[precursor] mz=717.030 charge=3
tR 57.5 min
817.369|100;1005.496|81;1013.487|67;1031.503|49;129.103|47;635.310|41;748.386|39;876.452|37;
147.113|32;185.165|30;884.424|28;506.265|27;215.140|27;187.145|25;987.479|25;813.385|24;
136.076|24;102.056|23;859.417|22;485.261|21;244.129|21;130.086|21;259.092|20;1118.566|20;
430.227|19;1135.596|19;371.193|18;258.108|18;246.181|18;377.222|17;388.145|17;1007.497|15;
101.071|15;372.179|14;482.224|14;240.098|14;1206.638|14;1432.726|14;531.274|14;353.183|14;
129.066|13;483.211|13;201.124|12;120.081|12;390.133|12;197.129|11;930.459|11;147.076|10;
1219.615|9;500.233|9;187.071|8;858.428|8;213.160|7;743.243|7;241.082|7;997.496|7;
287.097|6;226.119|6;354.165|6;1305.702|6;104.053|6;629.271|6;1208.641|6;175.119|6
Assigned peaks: 147.11: y1 +K | 246.18: y2 +V | 377.22: y3 +M | 506.27: y4 +E | 635.31: y5 +E | 748.39: y6 +I | 876.45: y7 +Q | 1005.50: y8 +E | 1118.57: y9 +I | 1219.62: y10 +T | 244.13: b2 +KD | 430.23: b4 +SV | 531.27: b5 +T | 817.37: b8 +GND | 930.46: b9 +L | 1031.50: b10 +T | 129.10: y1-18 | 130.09: y1-17 | 858.43: y7-18 | 859.42: y7-17 | 987.48: y8-18 | 226.12: b2-18 | 1013.49: b10-18 | 187.15: int LT-28 | 197.13: int LT-18 | 201.12: int VT | 215.14: int LT | 240.10: int EQ-18 | 241.08: int EE-18 | 258.11: int EQ | 259.09: int EE | 287.10: int GND | 353.18: int IEQ-18 | 354.17: int IEE-18 | 371.19: int IEQ | 372.18: int IEE | 388.15: int TGND | 390.13: int EEM | 500.23: int EQIE | 101.07: imm Q | 102.06: imm E | 104.05: imm M
Likeliest peptide: KDSVTGNDLTIEQIEEMVK
How sure: 99%
Calculated monoisotopic mass: 2148.0620 Da
Share of listed intensity explained: 77%
Protein: Thioredoxin (trxA, S5ZZK6)
Observed mass: 2148.068 Da
Residues whose order the peaks leave open: K1-D2, S3-V4, G6-D8

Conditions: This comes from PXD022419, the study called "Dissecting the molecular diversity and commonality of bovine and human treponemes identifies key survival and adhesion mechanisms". The sample: organism: Treponema pedis; material: cell pellet. Proteins were subjected to digestion with trypsin. The spectra were recorded on Q Exactive.